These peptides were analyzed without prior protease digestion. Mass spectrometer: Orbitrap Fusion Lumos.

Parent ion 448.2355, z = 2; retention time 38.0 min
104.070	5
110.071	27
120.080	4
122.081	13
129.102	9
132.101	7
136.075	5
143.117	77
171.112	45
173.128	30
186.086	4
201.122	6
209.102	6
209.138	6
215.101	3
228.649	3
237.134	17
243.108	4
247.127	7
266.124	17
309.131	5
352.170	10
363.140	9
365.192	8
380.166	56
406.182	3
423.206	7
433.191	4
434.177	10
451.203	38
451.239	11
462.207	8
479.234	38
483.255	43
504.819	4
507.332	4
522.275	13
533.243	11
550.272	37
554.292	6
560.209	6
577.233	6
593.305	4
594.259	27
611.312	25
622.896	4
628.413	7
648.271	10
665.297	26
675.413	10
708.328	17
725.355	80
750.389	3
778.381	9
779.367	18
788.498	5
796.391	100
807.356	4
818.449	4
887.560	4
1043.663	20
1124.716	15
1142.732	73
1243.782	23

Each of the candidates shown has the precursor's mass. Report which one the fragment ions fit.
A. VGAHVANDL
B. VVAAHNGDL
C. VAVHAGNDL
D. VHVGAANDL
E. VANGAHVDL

Answer: E
Count of matched b and y ions: 4 for A, 3 for B, 5 for C, 4 for D and 9 for E.

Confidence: 99%
Assigned peaks: {"immonium H": 110.071, "y1": 132.101, "a2": 143.117, "b2": 171.112, "internal AN": 186.086, "internal AH": 209.102, "internal HV-CO": 209.138, "internal VD": 215.101, "internal HV": 237.134, "internal ANG": 243.108, "y2": 247.127, "internal GAH": 266.124, "internal GAHV": 365.192, "internal NGAH": 380.166, "y4": 483.255, "a6": 522.275, "b6-NH3": 533.243, "b6": 550.272, "y5": 554.292, "y6-H2O": 593.305, "y6": 611.312, "y7-NH3": 708.328, "y7": 725.355, "y8-H2O": 778.381, "y8-NH3": 779.367, "y8": 796.391}